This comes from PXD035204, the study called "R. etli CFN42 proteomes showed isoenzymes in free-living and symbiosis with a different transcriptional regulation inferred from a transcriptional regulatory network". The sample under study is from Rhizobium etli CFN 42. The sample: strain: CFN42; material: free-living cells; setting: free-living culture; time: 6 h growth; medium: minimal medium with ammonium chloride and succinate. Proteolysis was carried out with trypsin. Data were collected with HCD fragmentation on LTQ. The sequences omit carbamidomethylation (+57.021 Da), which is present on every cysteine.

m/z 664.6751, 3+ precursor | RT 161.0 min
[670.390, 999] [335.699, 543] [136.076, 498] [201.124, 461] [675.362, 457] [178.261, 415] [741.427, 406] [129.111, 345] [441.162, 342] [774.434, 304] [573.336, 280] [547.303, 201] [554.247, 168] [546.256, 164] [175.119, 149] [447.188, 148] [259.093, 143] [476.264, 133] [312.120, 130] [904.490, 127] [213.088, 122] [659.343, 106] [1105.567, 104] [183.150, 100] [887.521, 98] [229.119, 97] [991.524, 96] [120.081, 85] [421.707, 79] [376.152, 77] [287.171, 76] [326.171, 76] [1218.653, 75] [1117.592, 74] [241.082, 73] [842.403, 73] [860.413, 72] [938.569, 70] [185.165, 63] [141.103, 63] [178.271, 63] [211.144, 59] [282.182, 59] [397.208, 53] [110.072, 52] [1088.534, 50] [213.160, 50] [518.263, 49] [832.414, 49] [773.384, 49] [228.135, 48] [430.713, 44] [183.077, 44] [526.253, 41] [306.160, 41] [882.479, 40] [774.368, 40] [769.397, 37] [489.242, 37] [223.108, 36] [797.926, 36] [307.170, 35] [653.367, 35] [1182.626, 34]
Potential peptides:
* DLPDYAVLNSYAPPVTTR 99%
Molecular formula: C90H138N22O29; Precursor mass error: +1.7 ppm; Bonds covered: 10 of 17; From protein: Penicillin-binding protein 1A (mrcA, Q2K9P0); Residues: 33-50; Taxon: Rhizobium etli; Measured neutral mass: 1991.003 Da; Order taken from the database: D1-L2, D4-V7, P14-T17
Peaks accounted for: 136.08 -> imm. Y | 175.12 -> y1 | 183.15 -> int. LP-CO | 185.17 -> int. VL-CO | 201.12 -> a2 | 211.14 -> int. LP | 213.16 -> int. VL | 228.14 -> int. LN | 229.12 -> b2 | 287.17 -> y5 2+ | 326.17 -> b3 | 335.70 -> y6 2+ | 376.15 -> int. PDY | 447.19 -> int. PDYA | 546.26 -> int. PDYAV | 573.34 -> y5 | 653.37 -> y6-NH3 | 659.34 -> int. PDYAVL | 670.39 -> y6 | 741.43 -> y7 | 774.37 -> b7 | 904.49 -> y8 | 991.52 -> y9 | 1088.53 -> b10 | 1105.57 -> y10 | 1218.65 -> y11
Probable second peptide in the scan: DPIAPIAMTQALSAHLEGR (3+), giving 213.09 -> b2 | 397.21 -> b4 | 769.40 -> y7 | 882.48 -> y8 | 1182.63 -> y11